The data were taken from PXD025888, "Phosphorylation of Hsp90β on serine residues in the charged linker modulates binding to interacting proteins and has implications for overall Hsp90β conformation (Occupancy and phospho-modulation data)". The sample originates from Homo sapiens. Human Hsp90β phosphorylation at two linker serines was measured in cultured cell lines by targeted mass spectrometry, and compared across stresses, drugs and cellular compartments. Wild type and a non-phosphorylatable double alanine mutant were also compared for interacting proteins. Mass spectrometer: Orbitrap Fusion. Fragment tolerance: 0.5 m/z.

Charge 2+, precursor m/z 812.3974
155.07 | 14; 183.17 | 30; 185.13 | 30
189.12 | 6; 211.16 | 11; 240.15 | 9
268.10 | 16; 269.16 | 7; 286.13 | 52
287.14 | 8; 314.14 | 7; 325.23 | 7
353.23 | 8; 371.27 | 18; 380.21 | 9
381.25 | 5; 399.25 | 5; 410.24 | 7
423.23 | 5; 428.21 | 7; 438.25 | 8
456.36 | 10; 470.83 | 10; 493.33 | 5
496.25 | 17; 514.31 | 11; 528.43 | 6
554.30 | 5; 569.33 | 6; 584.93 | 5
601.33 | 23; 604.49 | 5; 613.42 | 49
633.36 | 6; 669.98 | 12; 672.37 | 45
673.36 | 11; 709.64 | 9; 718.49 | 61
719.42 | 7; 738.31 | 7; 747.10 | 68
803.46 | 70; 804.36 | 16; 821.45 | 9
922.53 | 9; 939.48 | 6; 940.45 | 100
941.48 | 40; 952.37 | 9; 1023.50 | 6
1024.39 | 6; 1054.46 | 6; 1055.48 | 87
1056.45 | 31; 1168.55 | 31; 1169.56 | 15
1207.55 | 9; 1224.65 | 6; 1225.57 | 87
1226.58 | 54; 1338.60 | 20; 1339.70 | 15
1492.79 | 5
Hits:
1. MGPLGLDHMASSIER[Label:13C(6)15N(4)] 99%
Mods: a heavy SILAC label on R15; Chemical formula: C61[13C]6H112N16[15N]4O22S2; Monoisotopic mass: 1622.7784 Da; Protein: Heterogeneous nuclear ribonucleoprotein M (HNRNPM, P52272); Species: Homo sapiens
Matched peaks: y1 (185.13), y2 (314.14), y4 (514.31), y5 (601.33), y6 (672.37), y8 (940.45), y8^2+ (470.83), y9 (1055.48), y9^2+ (528.43), y10 (1168.55), y10^2+ (584.93), y11 (1225.57), y11^2+ (613.42), y12 (1338.60), y12^2+ (669.98), y13^2+ (718.49), y14 (1492.79), y14^2+ (747.10), b2 (189.12), b3 (286.13), b4 (399.25), b5 (456.36), b6 (569.33), b8 (821.45), b9 (952.37), b10 (1023.50), y3-NH3 (410.24), y4-H2O (496.25), y8-H2O (922.53), y11-H2O (1207.55), y11-H2O^2+ (604.49), b3-H2O (268.10), b5-H2O (438.25), a4 (371.27), a5 (428.21), y6 iso1 (673.36), y8 iso1 (941.48), y9 iso1 (1056.45), y10 iso1 (1169.56), y11 iso1 (1226.58), y12 iso1 (1339.70)